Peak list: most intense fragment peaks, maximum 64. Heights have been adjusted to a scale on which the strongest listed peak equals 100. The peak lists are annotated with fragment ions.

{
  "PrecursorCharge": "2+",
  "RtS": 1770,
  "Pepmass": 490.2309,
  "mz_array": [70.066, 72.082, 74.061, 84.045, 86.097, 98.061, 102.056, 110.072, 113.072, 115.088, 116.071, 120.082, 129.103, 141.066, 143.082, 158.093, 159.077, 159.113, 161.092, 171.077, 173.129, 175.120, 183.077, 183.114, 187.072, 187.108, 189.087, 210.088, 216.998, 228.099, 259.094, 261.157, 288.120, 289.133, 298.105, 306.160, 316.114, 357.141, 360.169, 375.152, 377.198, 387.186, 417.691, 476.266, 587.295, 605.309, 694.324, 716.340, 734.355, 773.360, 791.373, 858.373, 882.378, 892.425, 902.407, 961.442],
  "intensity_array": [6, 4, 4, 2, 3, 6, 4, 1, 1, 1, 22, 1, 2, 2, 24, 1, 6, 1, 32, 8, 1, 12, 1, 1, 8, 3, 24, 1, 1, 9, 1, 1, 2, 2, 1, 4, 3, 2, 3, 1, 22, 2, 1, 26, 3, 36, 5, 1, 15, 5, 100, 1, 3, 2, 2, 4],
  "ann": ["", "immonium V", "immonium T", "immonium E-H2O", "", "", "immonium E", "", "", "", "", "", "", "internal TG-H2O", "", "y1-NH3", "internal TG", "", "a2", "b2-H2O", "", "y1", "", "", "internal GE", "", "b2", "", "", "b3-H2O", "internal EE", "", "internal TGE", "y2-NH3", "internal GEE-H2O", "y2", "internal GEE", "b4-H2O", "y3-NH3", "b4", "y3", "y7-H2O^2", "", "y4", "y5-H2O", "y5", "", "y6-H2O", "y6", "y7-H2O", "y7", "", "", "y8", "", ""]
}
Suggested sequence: STGEEVAMR (0.99)
Modifications: none
Precursor mass error: +3.3 ppm
Backbone bonds with an ion: 8 of 8
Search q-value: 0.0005
Order not shown by the fragments: none

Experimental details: Species of origin: Homo sapiens. Conditions of this sample: extract: MHC class I immunoprecipitated peptides. No digest: the peptides were measured without adding a protease. The measurements were made on orbitrap.